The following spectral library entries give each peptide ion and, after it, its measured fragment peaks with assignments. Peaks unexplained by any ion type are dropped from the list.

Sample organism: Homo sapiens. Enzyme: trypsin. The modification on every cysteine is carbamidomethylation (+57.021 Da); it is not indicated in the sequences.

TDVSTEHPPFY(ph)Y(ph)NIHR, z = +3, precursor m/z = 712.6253
316.148 20 b(3)
455.186 9 internal STEH
486.221 7 b(5)-H2O
513.180 9 y(6)^2+
683.770 16 y(9)^2+
706.627 8 precursor-H2O^3+
752.299 17 y(10)^2+
752.311 8 b(7)-H2O
782.323 5 y(5)
816.831 13 y(11)^2+
867.342 9 y(12)^2+
901.854 10 y(13)-H2O^2+
910.862 100 y(13)^2+
951.394 6 y(14)-H2O^2+
960.393 5 y(14)^2+
1017.906 16 y(15)^2+
1269.473 8 y(8)
1366.521 4 y(9)
Assignment confidence: 99%

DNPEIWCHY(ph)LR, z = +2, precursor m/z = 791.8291
230.073 23 b(2)
438.154 18 b(4)-H2O
456.179 31 b(4)
564.241 25 y(7)^2+
569.257 10 b(5)
668.288 32 y(4)
677.296 100 y(9)^2+
782.834 31 precursor-H2O^2+
783.312 21 precursor-NH3^2+
828.319 7 y(5)
1014.401 47 y(6)
1127.477 12 y(7)
1238.539 14 y(8)-H2O
1295.450 17 b(9)
Assignment confidence: 99%

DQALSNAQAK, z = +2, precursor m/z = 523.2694
227.070 5 b(2)-NH3
244.095 8 b(2)
298.098 3 b(3)-NH3
315.127 8 b(3)
315.166 4 internal LSN
346.208 3 y(3)
457.234 4 y(9)-NH3^2+
531.287 16 y(5)
600.322 3 y(6)-H2O
601.290 9 y(6)-NH3
618.323 78 y(6)
700.329 4 b(7)
731.405 57 y(7)
784.435 9 y(8)-H2O
802.446 100 y(8)
913.484 3 y(9)-NH3
Assignment confidence: 99%